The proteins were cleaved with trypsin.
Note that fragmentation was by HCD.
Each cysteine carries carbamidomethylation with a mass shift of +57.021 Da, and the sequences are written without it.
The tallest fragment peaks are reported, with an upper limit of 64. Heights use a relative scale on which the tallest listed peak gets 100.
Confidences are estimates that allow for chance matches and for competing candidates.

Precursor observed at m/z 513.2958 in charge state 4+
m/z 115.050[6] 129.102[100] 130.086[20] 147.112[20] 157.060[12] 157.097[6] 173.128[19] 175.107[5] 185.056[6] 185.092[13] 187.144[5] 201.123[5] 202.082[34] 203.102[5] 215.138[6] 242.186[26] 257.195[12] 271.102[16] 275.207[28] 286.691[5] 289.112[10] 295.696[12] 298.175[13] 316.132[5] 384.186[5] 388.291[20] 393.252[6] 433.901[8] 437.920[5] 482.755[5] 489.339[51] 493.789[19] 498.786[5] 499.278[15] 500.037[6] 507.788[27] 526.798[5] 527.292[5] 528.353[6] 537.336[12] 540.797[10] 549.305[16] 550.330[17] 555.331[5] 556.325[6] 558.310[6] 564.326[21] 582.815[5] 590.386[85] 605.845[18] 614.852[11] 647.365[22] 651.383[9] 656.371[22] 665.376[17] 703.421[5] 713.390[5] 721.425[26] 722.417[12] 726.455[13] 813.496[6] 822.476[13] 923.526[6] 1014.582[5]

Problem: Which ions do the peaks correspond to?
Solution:
| m/z | ion |
|---|---|
| 129.102 | y1-H2O |
| 130.086 | y1-NH3 |
| 147.112 | y1 |
| 173.128 | int(SI-CO) |
| 175.107 | int(TT-CO) |
| 185.056 | b2-NH3 |
| 185.092 | int(TT-H2O) |
| 187.144 | int(IT-CO) |
| 201.123 | int(SI) |
| 202.082 | b2 |
| 203.102 | int(TT) |
| 215.138 | int(IT) |
| 242.186 | int(IK) |
| 257.195 | y2-H2O |
| 271.102 | b3-H2O |
| 275.207 | y2 |
| 286.691 | y5-H2O++ |
| 289.112 | b3 |
| 295.696 | y5++ |
| 384.186 | b4-H2O |
| 388.291 | y3 |
| 489.339 | y4 |
| 498.786 | b9-H2O++ |
| 499.278 | b9-NH3++ |
| 507.788 | b9++ |
| 550.330 | y14+++ |
| 564.326 | b10++ |
| 590.386 | y5 |
| 605.845 | b11-H2O++ |
| 614.852 | b11++ |
| 656.371 | b12-H2O++ |
| 665.376 | b12++ |
| 703.421 | y6-H2O |
| 721.425 | y6 |
| 822.476 | y7 |
| 923.526 | y8 |

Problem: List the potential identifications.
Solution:
* SNSIKRQTVITTMTTLKK	firm, 99%

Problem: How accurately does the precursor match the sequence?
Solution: m/z calculated: 513.2977. Resulting error: -3.7 ppm.

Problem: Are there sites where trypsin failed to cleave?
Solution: Total missed: 3 (after K5, R6 and K17).

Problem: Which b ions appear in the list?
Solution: b2, b3, b9, b10, b11 and b12.

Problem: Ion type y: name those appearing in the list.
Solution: y1, y2, y3, y4, y5, y6, y7, y8 and y14.